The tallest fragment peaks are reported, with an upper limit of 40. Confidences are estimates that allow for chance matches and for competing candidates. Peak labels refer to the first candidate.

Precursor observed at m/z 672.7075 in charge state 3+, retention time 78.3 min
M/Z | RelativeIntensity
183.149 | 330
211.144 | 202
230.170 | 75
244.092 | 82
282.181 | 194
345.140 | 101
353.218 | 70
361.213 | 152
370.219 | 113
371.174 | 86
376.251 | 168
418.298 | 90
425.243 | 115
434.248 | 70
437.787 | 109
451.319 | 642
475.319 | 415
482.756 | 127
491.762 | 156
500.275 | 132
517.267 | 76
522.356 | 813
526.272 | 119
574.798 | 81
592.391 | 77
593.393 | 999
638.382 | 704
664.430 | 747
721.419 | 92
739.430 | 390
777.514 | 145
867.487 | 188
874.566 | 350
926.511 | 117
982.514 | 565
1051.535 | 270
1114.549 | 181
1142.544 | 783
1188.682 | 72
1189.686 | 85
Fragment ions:
183.149 internal PL-CO
211.144 internal PL
244.092 internal QD
282.181 internal PLA
345.140 internal TQD
353.218 internal PLAA
371.174 internal C(+57.02)PL
376.251 b1
437.787 y6^2
451.319 y1
475.319 b2
522.356 y2
593.393 y3
638.382 b3
664.430 y4
721.419 b4-H2O
739.430 b4
777.514 y5
867.487 b5
874.566 y6
982.514 b6
1114.549 a7
1142.544 b7
Match: (+304.21)-AVYTQDC(+57.02)PLAAAK(+304.21)
Reliability: very high
PTMs: a TMTpro tag on the N-terminus, carbamidomethylation on C7 and a TMTpro tag on K13; Chemical formula: C77[13C]14H148N18[15N]4O26S; Monoisotopic mass: 2015.1007 Da; Precursor mass error: -0.0 ppm; Share of listed intensity explained: 81%; Bonds covered: 12 of 12; Protein's organism: Homo sapiens

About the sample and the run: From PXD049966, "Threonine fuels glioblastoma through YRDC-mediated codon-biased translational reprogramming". Species sampled: Homo sapiens. Cell pellets lysed in NP-40 buffer with protease and phosphatase inhibitors; 50 µg protein trypsin-digested, TMTpro labelled, fractionated, and analysed on an Orbitrap Fusion Lumos with MS2 acquisition. Recorded for this sample: strain: GSC456; material: glioblastoma stem cells; health: glioblastoma; fraction: 04. Enzymatic digestion was performed using trypsin. Data were collected with HCD fragmentation on Orbitrap Fusion Lumos.